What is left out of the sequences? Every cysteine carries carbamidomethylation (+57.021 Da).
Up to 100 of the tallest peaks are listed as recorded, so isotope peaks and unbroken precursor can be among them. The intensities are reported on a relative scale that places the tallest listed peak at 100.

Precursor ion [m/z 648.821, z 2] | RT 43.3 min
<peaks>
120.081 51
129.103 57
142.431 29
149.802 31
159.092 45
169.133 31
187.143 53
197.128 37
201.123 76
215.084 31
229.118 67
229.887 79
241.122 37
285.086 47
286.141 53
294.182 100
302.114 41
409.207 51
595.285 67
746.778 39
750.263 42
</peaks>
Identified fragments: 294.182 is y2 +FK; 409.207 is y3 +D; 595.285 is y4 +W; 229.118 is b2 +ID; 286.141 is b3 +G; 129.103 is y1-H2O; 201.123 is a2; 302.114 is int(WD); 120.081 is imm(F); 159.092 is imm(W)
Candidate: IDGAMTIWDFK - very strong
Modified residues: none; Elemental formula: C60H89N13O17S; Calculated monoisotopic mass: 1295.6220 Da; Intensity explained: 57%; Measured neutral mass: 1295.627 Da; Order taken from the database: I1-D2, A4-I7, F10-K11

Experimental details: Origin (species): Homo sapiens. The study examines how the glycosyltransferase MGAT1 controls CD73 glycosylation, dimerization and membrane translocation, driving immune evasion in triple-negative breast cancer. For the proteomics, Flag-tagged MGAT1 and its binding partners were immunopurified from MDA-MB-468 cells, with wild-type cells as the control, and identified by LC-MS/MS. Sample details: strain: MDA-MB-468; material: cell lysate; extract: anti-Flag immunopurification, on-bead digest. Proteins were proteolysed with trypsin. Mass spectrometer: Q Exactive Plus. Fragmentation method: HCD.